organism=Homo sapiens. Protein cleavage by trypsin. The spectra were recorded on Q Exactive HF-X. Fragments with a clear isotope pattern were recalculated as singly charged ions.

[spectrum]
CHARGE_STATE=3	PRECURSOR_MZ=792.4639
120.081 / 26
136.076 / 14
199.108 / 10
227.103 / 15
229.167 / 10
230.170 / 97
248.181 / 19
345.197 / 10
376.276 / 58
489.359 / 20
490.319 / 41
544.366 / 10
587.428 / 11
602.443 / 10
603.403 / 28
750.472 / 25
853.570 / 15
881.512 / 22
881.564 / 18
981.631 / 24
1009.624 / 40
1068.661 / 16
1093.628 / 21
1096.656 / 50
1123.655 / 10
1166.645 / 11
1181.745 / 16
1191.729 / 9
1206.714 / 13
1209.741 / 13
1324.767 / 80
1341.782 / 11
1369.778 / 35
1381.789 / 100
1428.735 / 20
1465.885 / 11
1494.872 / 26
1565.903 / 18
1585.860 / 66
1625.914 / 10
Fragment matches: 120.081 F immonium | 230.170 whole tag | 376.276 y1 | 490.319 y2 | 587.428 b1 | 603.403 y3 | 750.472 y4 | 853.570 a3 | 881.512 y5 | 881.564 b3 | 981.631 a4 | 1009.624 b4 | 1068.661 a5 | 1096.656 b5 | 1166.645 y8 | 1181.745 a6 | 1191.729 b6-H2O | 1209.741 b6 | 1324.767 b7 | 1381.789 b8 | 1494.872 b9 | 1625.914 b10
Putative peptide: [TMT6plex]-K[TMT6plex]FFQSLDGIMFINK[TMT6plex] (prob. 0.99)
Modifications: a TMT 6/10/11-plex tag on the N-terminus, a TMT 6/10/11-plex tag on K1 and a TMT 6/10/11-plex tag on K14
Chemical formula: C104[13C]12H182N21[15N]3O26S
Monoisotopic mass: 2374.3691 Da
Cleavages seen: 12 of 13
Source protein: Serine protease inhibitor Kazal-type 5 (SPINK5, Q9NQ38)
Protein's organism: Homo sapiens